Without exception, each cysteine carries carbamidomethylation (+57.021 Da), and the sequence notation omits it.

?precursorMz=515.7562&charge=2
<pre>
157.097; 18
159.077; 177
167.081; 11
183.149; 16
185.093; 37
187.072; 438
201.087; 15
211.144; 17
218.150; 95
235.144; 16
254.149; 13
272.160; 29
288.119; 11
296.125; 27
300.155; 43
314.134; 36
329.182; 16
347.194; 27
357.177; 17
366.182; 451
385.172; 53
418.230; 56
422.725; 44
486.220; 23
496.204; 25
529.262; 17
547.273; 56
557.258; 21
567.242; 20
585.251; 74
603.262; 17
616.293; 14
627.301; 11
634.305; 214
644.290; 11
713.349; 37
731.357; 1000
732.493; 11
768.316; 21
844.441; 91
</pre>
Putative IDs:
  GELPSEAEAK (99%)
Precursor mass error: -0.0 ppm
Matched intensity: 94%
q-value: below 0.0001
From protein: citrate synthase (unknown stereospecificity) (gltA, O66541)
Residues: 44-53
Taxon: Aquifex aeolicus
Precursor neutral mass: 1029.498 Da
Marked peaks: 218.150 [y2]; 347.194 [y3]; 418.230 [y4]; 547.273 [y5]; 634.305 [y6]; 731.357 [y7]; 366.182 [y7^2]; 844.441 [y8]; 422.725 [y8^2]; 187.072 [b2]; 300.155 [b3]; 329.182 [y3-H2O]; 529.262 [y5-H2O]; 616.293 [y6-H2O]; 713.349 [y7-H2O]; 357.177 [y7-H2O^2]; 159.077 [a2]; 272.160 [a3]; 157.097 [internal PS-CO]; 167.081 [internal PS-H2O]; 183.149 [internal LP-CO]; 185.093 [internal PS]; 201.087 [internal EA]; 211.144 [internal LP]; 288.119 [internal SEA]; 296.125 [internal PSE-H2O]; 314.134 [internal PSE]; 385.172 [internal PSEA]; 585.251 [internal PSEAEA]

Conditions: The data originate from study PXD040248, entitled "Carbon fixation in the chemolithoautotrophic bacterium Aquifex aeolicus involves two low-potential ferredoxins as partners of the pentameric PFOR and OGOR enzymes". Organism(s): Aquifex aeolicus. Conditions of this sample: strain: VF5; material: cells; medium: SME mineral medium with thiosulfate under H2/CO2; time: late exponential phase; extract: total protein extract (5% SDS), S-Trap digestion. Proteins were cut into peptides with trypsin. Run on Q Exactive, fragmented with HCD.